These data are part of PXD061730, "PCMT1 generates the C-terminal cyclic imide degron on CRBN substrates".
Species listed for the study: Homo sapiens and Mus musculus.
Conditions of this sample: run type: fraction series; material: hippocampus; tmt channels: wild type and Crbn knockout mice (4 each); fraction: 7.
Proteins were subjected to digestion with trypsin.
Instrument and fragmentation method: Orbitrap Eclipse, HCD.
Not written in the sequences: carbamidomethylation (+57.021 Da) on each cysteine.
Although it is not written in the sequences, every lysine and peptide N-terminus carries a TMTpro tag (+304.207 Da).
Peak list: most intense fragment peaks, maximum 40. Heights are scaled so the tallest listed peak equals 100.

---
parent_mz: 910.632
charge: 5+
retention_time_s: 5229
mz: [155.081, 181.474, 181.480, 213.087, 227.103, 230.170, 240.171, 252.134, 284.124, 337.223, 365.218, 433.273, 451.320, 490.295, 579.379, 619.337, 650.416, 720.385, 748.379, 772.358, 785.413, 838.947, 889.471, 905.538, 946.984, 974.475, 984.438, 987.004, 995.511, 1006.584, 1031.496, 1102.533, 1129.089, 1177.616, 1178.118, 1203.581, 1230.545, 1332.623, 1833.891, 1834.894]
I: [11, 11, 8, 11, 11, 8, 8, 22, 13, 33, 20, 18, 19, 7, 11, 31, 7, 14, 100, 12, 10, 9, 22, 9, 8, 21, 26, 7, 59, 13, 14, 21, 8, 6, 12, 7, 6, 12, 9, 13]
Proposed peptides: {"QGEEPEGATESTGNQESCPPGIPDTGSASRPDTPGTAQK": "99%"}
PTMs: only the fixed ones
Formula: C174[13C]14H300N50[15N]4O74S
Calculated mass: 4548.1444 Da
Explained intensity: 80%
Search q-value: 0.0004
Source protein: Protein phosphatase 1 regulatory subunit 1A (Ppp1r1a, Q9ERT9)
Stretches of unproven order: P5-E6, S11-C18, P20-I22, G26-D32, P34-T36
Identified fragments: [(748.379, "b4"), (995.511, "y17++"), (619.337, "b3"), (889.471, "y15++"), (252.134, "internal-PPG"), (1102.533, "b8"), (974.475, "b6"), (365.218, "internal-PPGI"), (451.320, "y1"), (433.273, "b1"), (1031.496, "b7"), (720.385, "a4"), (1006.584, "y7"), (284.124, "internal-PEG"), (1332.623, "b10"), (1178.118, "y21++ iso1"), (213.087, "internal-PD"), (579.379, "y2"), (227.103, "internal-EP"), (155.081, "internal-PG"), (785.413, "y21+++"), (838.947, "y14++"), (905.538, "y6"), (946.984, "y16++"), (1129.089, "y20++"), (1203.581, "b9"), (987.004, "y17-NH3++"), (490.295, "b2"), (650.416, "y3"), (1177.616, "y21++")]